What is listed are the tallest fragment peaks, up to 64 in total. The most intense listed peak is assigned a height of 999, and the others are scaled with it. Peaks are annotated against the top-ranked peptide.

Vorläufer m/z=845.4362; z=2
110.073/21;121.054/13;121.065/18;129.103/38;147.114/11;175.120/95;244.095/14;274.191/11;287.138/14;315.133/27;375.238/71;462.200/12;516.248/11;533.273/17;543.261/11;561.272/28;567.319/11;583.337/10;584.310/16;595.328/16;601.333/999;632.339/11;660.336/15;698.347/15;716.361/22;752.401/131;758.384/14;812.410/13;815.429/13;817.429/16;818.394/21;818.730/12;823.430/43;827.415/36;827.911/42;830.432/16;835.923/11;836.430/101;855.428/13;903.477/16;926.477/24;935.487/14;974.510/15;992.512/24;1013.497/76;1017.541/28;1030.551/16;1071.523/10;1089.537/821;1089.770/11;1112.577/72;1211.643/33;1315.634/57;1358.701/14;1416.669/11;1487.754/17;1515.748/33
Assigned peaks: 175.120 y1 +R, 274.191 y2 +V, 375.238 y3 +T, 601.333 y5 +PE, 716.361 y6 +D, 752.401 y14²⁺, 244.095 b3 +GEG, 315.133 b4 +A, 462.200 b5 +F, 561.272 b6 +V, 660.336 b7 +V, 818.394 b9 +SA, 974.510 b10 +R, 1089.537 b11 +D, 1315.634 b13 +PE, 1416.669 b14 +T, 1515.748 b15 +V, 758.384 b15²⁺, 584.310 y5-NH3, 698.347 y6-H2O, 855.428 y7-NH3, 926.477 y8-NH3, 1013.497 y9-NH3, 1112.577 y10-NH3, 1211.643 y11-NH3, 1358.701 y12-NH3, 543.261 b6-H2O, 1071.523 b11-H2O, 287.138 a4, 533.273 a6, 632.339 a7, 1487.754 a15, 836.430 prec-H2O²⁺
Plausible peptides: {"GEGAFVVSARDPETVR": "99%"}
Chemical formula: C72H116N22O25
Calculated mass: 1688.8482 Da
Mass error: +5.7 ppm
Explained intensity: 86%
Cleavages seen: 12 of 15
Source protein: Glu/Leu/Phe/Val dehydrogenase family protein (DVU_0964, Q72DG5)
Position in protein: 701-716
Residues the ladder does not order: G1-E2, S8-A9, P12-E13

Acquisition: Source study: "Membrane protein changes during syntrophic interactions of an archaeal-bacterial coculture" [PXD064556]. The study covers Nitratidesulfovibrio vulgaris str. Hildenborough and Methanococcus maripaludis S2. Enzymatic digestion was performed using trypsin. The instrument in this experiment was Orbitrap Exploris 480; ions were fragmented by HCD.